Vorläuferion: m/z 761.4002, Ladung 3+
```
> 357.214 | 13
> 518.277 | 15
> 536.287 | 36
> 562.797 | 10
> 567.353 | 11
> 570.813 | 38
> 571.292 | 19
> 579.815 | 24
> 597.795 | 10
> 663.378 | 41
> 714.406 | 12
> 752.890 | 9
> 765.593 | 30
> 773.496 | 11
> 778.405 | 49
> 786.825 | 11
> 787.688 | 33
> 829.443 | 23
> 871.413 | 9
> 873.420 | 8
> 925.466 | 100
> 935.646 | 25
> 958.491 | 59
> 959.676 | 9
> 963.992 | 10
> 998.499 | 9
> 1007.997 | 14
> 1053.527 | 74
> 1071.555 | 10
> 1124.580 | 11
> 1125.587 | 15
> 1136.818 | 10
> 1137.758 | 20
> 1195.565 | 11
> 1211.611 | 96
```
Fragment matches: 663.378 is y6, 778.405 is y7, 925.466 is y8, 1053.527 is y9, 1124.580 is y10, 562.797 is y10(2+), 1211.611 is y11, 357.214 is b3, 567.353 is b5, 714.406 is b6, 829.443 is b7, 958.491 is b8, 1071.555 is b9, 597.795 is y11-NH3(2+), 998.499 is y18-NH3(2+), 1125.587 is y10 13C
Proposed sequence: [Carbamidomethyl]-VISPIFDELSAQFDGIQFAK (prob. 0.60) or other (prob. 0.40)

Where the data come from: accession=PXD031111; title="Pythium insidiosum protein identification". Taxonomy: Pythium sp. PV So7. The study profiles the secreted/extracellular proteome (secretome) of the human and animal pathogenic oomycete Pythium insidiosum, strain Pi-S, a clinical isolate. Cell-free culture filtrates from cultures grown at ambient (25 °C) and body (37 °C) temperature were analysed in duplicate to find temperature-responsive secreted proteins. Sample details: strain: Pi-S; material: cell-free culture filtrate; medium: Sabouraud dextrose broth; time: 7 days; treatment: 37 °C (body temperature). Digestion protease: trypsin. Spectrometer: Bruker Daltonics micrOTOF series.